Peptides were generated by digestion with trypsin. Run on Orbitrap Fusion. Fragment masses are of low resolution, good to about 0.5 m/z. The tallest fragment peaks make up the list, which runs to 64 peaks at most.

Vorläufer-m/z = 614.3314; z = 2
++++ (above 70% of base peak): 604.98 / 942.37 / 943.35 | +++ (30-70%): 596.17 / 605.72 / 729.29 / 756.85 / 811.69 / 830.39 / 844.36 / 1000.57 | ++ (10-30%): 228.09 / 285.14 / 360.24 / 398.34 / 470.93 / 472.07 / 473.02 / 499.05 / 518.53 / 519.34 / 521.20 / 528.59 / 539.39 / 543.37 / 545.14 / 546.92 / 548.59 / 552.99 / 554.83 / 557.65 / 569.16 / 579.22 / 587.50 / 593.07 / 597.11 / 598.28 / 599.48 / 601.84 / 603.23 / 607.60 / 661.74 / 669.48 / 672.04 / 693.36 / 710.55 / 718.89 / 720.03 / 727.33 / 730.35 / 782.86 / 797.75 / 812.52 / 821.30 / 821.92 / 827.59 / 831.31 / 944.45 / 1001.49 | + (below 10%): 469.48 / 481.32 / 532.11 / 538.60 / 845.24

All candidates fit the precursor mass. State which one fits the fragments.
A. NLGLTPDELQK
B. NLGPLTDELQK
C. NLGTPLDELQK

NLGLTPDELQK, option A.

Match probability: 95%
Peak labels: 729.29 [y6] | 830.39 [y7] | 943.35 [y8] | 1000.57 [y9] | 228.09 [b2] | 285.14 [b3] | 398.34 [b4] | 596.17 [b6] | 579.22 [b6-NH3] | 693.36 [b7-H2O] | 604.98 [p-H2O(2+)] | 597.11 [b6+i] | 730.35 [y6+i] | 831.31 [y7+i] | 944.45 [y8+i] | 1001.49 [y9+i]